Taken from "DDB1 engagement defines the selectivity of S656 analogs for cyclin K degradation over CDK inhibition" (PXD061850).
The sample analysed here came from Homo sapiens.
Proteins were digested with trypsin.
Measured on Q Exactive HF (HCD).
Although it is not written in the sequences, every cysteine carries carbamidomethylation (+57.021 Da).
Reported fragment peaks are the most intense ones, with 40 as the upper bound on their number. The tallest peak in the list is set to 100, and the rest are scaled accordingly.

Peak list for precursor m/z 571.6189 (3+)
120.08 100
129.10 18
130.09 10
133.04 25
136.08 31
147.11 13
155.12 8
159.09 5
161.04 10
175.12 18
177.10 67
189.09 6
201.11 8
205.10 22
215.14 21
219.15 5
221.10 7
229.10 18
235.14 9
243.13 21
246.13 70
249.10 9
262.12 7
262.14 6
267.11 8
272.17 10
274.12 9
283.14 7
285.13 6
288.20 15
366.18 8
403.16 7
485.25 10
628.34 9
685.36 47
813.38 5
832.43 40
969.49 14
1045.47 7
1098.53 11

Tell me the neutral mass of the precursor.
A neutral mass of 1711.835 Da follows from (m/z − 1.00728) × 3.

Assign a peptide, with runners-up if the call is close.
CLELVEHFGPNELR (prob. 0.99)

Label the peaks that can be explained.
imm(F) 120.08; a1 133.04; y1 175.12; int(FG-28) 177.10; int(FG) 205.10; int(LE-28) 215.14; int(LE) 243.13; a2 246.13; int(EH-18) 249.10; int(EH) 267.11; b2 274.12; int(HF) 285.13; y2 288.20; int(VEH) 366.18; b3 403.16; y8(2+) 485.25; y5 628.34; y6 685.36; y7 832.43; y8 969.49; y9 1098.53